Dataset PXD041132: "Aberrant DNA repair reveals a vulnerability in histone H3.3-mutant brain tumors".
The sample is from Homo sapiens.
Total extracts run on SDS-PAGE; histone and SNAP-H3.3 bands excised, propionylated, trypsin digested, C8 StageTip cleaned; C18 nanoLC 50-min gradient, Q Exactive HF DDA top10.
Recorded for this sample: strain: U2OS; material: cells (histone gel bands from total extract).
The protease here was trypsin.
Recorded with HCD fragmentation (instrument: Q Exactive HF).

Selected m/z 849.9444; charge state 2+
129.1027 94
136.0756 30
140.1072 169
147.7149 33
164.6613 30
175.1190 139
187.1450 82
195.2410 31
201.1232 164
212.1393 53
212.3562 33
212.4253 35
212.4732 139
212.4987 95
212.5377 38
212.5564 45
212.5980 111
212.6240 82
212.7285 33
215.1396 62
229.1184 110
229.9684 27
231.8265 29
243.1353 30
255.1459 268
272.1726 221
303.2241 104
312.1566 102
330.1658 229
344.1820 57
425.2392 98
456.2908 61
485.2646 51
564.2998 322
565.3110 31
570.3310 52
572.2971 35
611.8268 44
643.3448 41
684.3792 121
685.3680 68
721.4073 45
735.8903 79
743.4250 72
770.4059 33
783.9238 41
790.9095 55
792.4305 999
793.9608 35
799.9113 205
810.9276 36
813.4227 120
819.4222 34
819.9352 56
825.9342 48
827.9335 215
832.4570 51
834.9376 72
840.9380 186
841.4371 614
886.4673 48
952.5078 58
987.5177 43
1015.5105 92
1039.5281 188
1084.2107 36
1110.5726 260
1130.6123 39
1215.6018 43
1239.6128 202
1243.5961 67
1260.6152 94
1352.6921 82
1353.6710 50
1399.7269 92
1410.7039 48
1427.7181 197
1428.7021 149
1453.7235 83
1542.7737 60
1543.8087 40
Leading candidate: DITLEASRENNK(+56.03)PR [strong]
PTMs: propionylation on K12 | Elemental formula: C70H119N23O26 | Calculated monoisotopic mass: 1697.8697 Da | Matched intensity: 68% | Bond coverage: 11 of 13 | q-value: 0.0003 | Order not fixed by the main ion series: L4-E5, A6-S7
Annotation:
792.4305  y13(2+)
841.4371  p-NH3(2+)
564.2998  y9(2+)
255.1459  y2-NH3
1110.5726  y9-NH3
330.1658  b3
272.1726  y2
1239.6128  y10-NH3
1427.7181  b12
1039.5281  y8-NH3
840.9380  p-H2O(2+)
201.1232  a2
175.1190  y1
684.3792  y5
813.4227  y6
229.1184  b2
312.1566  b3-H2O
425.2392  b4-H2O
1015.5105  b9
1399.7269  a12
1453.7235  y12-NH3
187.1450  internal-IT-CO
1352.6921  y11-NH3
735.8903  y12(2+)
685.3680  y11(2+)
1243.5961  b11
215.1396  internal-IT
456.2908  y3
952.5078  y7-NH3
344.1820  internal-TLE
570.3310  y4
485.2646  y7(2+)
886.4673  b8
1410.7039  b12-NH3
987.5177  a9
1215.6018  a11
783.9238  y13-NH3(2+)
572.2971  b5
243.1353  internal-LE